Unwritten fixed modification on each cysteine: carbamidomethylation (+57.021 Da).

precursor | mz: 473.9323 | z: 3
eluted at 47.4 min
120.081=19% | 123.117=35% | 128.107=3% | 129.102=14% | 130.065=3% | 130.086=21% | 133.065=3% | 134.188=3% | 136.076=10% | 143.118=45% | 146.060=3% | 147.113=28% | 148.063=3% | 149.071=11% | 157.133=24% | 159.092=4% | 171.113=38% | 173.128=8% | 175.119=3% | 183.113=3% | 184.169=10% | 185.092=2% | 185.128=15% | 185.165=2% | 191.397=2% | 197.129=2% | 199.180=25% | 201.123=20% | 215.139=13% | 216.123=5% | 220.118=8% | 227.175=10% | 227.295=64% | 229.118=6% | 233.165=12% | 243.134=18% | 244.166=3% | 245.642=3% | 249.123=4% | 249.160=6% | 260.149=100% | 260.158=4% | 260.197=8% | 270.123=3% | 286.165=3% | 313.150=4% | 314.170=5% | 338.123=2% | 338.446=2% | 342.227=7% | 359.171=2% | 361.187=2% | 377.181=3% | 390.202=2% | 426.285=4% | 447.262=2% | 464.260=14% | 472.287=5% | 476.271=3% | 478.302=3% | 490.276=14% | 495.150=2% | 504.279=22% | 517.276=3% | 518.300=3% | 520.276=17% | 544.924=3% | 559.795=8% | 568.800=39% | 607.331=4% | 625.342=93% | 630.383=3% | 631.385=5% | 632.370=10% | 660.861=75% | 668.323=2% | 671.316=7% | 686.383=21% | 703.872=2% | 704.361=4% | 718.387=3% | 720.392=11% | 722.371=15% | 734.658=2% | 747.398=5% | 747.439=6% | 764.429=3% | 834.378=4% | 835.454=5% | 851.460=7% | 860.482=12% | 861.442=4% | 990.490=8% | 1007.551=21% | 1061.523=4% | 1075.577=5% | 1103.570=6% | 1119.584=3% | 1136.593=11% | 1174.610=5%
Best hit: VALEFLDRESIK [confident, 99%]
Calculated mass: 1418.7769 Da
Precursor error: -1.3 ppm
Matched intensity: 50%
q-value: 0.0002
Termini: one end was not made by the enzyme
Residues whose order the peaks leave open: E9-S10
Fragment matches: immonium F (120.081) | y1-H2O (129.102) | y1-NH3 (130.086) | a2 (143.118) | y1 (147.113) | internal AL-CO (157.133) | b2 (171.113) | internal SI-CO (173.128) | internal SI-H2O (183.113) | internal AL (185.128) | internal SI (201.123) | internal LE-CO (215.139) | internal LD (229.118) | internal LE (243.134) | y2 (260.197) | internal ALE (314.170) | internal LEF (390.202) | y4 (476.271) | y8^2+ (504.279) | y9-H2O^2+ (559.795) | y9^2+ (568.800) | y10^2+ (625.342) | y5 (632.370) | y11^2+ (660.861) | y6 (747.398) | y7 (860.482) | y8 (1007.551) | y9 (1136.593)

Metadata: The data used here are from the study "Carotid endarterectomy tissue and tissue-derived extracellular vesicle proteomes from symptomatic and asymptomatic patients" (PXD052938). Species of origin: Homo sapiens. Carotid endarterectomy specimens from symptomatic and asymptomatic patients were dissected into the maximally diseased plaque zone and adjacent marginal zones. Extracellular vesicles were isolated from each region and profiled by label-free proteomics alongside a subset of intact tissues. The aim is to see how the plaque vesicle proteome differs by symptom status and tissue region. Cleavage enzyme: trypsin. Acquired on Orbitrap Exploris 480 with HCD.